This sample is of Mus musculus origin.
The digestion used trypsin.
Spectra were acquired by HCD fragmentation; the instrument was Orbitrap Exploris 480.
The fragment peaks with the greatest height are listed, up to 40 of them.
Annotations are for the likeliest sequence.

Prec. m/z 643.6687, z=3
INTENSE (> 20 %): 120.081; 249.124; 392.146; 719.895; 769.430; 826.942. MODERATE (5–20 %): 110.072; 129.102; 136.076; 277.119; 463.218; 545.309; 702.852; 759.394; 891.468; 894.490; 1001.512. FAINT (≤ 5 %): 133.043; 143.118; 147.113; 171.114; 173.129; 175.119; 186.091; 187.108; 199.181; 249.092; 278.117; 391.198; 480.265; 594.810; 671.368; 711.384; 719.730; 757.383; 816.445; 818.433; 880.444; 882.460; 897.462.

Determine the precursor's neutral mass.
Neutral mass: 1927.984 Da; formula: (m/z − 1.00728) × 3.

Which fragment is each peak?
ion	m/z
y1 +R	175.119
y4 +LQE	545.309
y6 +PD	757.383
y8 +PF	1001.512
y11²⁺ +ALR	671.368
y12²⁺ +P	719.895
y13²⁺ +V	769.430
y14²⁺ +D	826.942
y15²⁺ +E	891.468
b2 +FE	277.119
b3 +D	392.146
y12-NH3²⁺	711.384
y14-NH3²⁺	818.433
y15-H2O²⁺	882.460
a2	249.124
imm. F	120.081

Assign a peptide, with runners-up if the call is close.
FEDVPALRPFPDLQER
How sure: very strong

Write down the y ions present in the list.
y1, y4, y6, y8, y11, y12, y13, y14 and y15.

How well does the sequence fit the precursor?
Taking 643.6670 as the calculated m/z, the error equals +2.6 ppm.

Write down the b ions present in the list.
b2 and b3.

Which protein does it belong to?
AFG2-interacting ribosome maturation factor (Airim, Q499E6), residues 57 to 72.